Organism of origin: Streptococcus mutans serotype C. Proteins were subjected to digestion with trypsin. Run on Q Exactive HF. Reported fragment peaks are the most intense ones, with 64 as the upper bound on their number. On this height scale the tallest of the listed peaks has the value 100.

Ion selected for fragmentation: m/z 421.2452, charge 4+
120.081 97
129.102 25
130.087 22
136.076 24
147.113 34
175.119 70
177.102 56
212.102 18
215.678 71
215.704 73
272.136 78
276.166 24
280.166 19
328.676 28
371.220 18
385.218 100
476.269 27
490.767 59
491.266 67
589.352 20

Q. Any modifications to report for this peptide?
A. Yes, this peptide has deamidation on N3.

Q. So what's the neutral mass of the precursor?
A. 1680.952 Da [(m/z − 1.00728) × 4].

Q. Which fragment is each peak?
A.
  129.102 y1-18
  130.087 y1-17
  147.113 y1
  272.136 b4^2
  328.676 b5^2
  385.218 b6^2
  476.269 y4
  490.767 b8^2
  491.266 b8^2 iso1
  589.352 y5

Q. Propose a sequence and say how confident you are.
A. RRN(+0.98)DLIPNLLETVK
ID confidence: fairly confident, 95%